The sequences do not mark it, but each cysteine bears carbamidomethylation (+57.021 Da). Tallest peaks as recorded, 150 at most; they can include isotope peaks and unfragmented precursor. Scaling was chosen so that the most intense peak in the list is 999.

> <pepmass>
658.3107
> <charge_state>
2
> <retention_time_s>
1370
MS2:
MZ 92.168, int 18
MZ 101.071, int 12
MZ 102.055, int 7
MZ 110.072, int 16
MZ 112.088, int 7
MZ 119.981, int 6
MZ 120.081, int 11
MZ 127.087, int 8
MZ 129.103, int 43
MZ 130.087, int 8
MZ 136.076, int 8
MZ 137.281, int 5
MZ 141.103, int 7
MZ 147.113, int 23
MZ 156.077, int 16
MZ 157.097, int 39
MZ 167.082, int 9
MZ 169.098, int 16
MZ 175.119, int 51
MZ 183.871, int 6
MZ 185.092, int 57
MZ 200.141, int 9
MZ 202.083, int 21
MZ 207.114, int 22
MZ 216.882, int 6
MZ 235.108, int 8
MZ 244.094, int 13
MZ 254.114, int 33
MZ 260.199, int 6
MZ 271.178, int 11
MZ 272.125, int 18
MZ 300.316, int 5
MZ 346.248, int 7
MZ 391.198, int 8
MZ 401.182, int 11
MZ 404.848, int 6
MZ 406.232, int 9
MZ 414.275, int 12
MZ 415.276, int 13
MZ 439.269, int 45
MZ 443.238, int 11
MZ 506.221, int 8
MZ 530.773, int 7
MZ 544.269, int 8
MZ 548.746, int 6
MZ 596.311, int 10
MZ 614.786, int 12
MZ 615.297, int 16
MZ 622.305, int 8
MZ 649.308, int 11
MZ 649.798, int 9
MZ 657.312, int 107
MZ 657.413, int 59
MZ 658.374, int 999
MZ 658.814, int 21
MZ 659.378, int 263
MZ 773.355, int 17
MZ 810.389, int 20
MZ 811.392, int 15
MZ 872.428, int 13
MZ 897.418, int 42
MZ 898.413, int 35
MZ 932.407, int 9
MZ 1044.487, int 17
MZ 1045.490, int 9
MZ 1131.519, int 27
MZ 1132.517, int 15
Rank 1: SPSFSSTSETSAK
Probability: 99%
Modifications: none | Error: +9.8 ppm | Source protein: Trafficking protein particle complex subunit 12 (Trappc12, Q8K2L8) | Species: Mus musculus | Observed mass: 1314.607 Da
What each peak is: E immonium 102.055; F immonium 120.081; y(1)-H2O 129.103; y(1)-NH3 130.087; y(1) 147.113; a(2) 157.097; b(2)-H2O 167.082; b(2) 185.092; y(2)-H2O 200.141; SF-CO internal 207.114; SF internal 235.108; b(3)-H2O 254.114; b(3) 272.125; b(4)-H2O 401.182; y(4) 406.232; b(5) 506.221; y(12)++ 614.786; y(6) 622.305; precursor-H2O++ 649.308; precursor-NH3++ 649.798; y(8) 810.389; y(8) iso1 811.392; y(9) 897.418; y(9) iso1 898.413; y(10) 1044.487; y(10) iso1 1045.490; y(11) 1131.519; y(11) iso1 1132.517

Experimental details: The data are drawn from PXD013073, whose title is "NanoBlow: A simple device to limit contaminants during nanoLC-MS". The sample was prepared from Mus musculus. Recorded for this sample: material: brain tryptic digest; dose: 100 ng peptide injected. Enzymatic digestion was performed using trypsin. The spectra come from Q Exactive, and fragmentation was by HCD.